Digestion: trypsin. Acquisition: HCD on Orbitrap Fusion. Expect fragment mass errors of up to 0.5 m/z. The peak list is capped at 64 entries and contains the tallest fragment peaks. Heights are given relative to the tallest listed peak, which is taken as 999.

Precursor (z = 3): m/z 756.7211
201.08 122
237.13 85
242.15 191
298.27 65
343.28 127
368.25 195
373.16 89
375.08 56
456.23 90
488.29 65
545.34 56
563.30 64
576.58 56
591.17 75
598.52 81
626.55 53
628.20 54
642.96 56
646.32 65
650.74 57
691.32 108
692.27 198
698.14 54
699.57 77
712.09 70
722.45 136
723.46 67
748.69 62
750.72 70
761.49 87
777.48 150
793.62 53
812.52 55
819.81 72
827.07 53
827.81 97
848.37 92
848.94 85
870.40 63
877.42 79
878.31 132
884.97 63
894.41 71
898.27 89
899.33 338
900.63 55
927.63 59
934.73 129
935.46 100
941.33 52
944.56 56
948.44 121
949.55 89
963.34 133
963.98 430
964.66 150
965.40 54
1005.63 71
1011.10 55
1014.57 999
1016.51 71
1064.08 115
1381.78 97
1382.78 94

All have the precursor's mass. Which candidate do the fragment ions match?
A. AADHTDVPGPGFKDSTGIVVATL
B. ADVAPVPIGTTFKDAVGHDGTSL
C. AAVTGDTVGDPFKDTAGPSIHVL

Candidate C.

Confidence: 99%
Ions assigned: 242.15 is b3; 343.28 is b4; 368.25 is y3; 691.32 is y13(2+); 722.45 is y7; 723.46 is y7 iso1; 777.48 is y15(2+); 827.07 is y16(2+); 877.42 is y17(2+); 935.46 is y18(2+); 963.98 is y19(2+); 1381.78 is y13; 1382.78 is y13 iso1